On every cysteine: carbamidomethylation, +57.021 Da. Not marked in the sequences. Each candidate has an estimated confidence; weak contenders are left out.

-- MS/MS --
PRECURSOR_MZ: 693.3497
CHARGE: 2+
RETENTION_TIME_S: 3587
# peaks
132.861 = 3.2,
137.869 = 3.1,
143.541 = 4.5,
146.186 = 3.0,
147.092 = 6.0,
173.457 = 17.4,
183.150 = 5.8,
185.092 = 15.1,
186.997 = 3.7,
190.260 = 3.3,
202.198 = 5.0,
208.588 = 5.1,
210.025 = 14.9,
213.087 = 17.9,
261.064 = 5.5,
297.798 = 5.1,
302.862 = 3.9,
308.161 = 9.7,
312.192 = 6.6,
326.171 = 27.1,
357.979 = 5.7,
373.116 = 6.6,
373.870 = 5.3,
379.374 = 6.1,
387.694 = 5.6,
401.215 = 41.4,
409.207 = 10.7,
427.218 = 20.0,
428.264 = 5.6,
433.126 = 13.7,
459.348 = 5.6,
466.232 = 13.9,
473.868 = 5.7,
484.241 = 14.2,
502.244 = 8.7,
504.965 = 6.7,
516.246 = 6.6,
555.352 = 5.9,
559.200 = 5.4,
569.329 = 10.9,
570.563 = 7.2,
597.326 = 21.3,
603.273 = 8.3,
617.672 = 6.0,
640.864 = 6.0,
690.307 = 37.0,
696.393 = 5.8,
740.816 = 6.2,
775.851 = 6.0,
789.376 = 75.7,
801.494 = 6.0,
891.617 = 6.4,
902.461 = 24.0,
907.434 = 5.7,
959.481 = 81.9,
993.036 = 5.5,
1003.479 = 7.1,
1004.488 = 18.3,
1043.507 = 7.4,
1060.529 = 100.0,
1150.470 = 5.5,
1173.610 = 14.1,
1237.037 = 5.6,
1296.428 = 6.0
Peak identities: y3 +PER 401.22 | y4 +D 516.25 | y5 +S 603.27 | y6 +S 690.31 | y7 +V 789.38 | y8 +I 902.46 | y9 +G 959.48 | y10 +T 1060.53 | y11 +I 1173.61 | b2 +DP 213.09 | b3 +I 326.17 | b4 +T 427.22 | b5 +G 484.24 | b6 +I 597.33 | b7 +V 696.39 | y10-17 1043.51 | b3-18 308.16 | b4-18 409.21 | b5-18 466.23 | a2 185.09 | a6 569.33 | int PIT 312.19
Top candidate: DPITGIVSSDPER
Conf.: near certain, 99%
Modified residues: none
Theoretical neutral mass: 1384.6834 Da
Mass error: +1.0 ppm
Bonds covered: 9 of 12
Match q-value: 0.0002
Taxon: Dehalococcoides mccartyi
Neutral mass: 1384.685 Da

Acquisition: Sample origin: Dehalococcoides mccartyi CBDB1. Conditions of this sample: strain: CBDB1; material: cells; medium: carbonate-buffered synthetic medium with acetate, hydrogen and 1,2,3-trichlorobenzene. The digest was prepared with trypsin.